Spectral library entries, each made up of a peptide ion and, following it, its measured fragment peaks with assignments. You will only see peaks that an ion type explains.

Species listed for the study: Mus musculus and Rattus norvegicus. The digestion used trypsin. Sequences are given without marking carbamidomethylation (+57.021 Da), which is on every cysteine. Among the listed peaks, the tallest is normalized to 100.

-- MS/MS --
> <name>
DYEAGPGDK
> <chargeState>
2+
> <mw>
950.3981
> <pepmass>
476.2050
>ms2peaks
102.055 = 4 (imm(E))
127.087 = 2 (internal-GP-CO)
129.102 = 7 (y1-H2O)
130.086 = 3 (y1-NH3)
136.075 = 17 (imm(Y))
147.112 = 5 (y1)
155.081 = 2 (internal-GP)
208.611 = 1 (y4 2+)
212.103 = 2 (internal-GPG)
237.121 = 2 (y5 2+)
251.102 = 100 (a2)
261.087 = 4 (b2-H2O)
265.118 = 2 (internal-YE-CO)
270.107 = 7 (internal-PGD)
279.097 = 15 (b2)
293.112 = 2 (internal-YE)
319.158 = 3 (y3)
327.129 = 9 (internal-GPGD)
390.125 = 1 (b3-H2O)
408.140 = 4 (b3)
416.213 = 17 (y4)
455.224 = 4 (y5-H2O)
473.234 = 25 (y5)
526.265 = 1 (y6-H2O)
544.271 = 31 (y6)
655.302 = 14 (y7-H2O)
673.312 = 31 (y7)
Estimated confidence: 99%

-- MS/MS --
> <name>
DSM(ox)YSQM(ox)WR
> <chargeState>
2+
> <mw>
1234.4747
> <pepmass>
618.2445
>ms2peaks
101.071 = 13 (imm(Q))
136.075 = 18 (imm(Y))
175.071 = 19 (a2)
175.119 = 58 (y1)
203.066 = 17 (b2)
286.103 = 12 (b3-CH4SO)
332.090 = 35 (b3-H2O)
350.101 = 54 (b3)
361.196 = 27 (y2)
444.231 = 9 (y3-CH4SO)
508.234 = 26 (y3)
572.292 = 25 (y4-CH4SO)
586.242 = 21 (parent-CH4SO 2+)
636.291 = 36 (y4)
659.323 = 82 (y5-CH4SO)
706.295 = 7 (y5-NH3)
723.322 = 100 (y5)
822.387 = 97 (y6-CH4SO)
886.384 = 90 (y6)
969.417 = 11 (y7-CH4SO)
Estimated confidence: 99%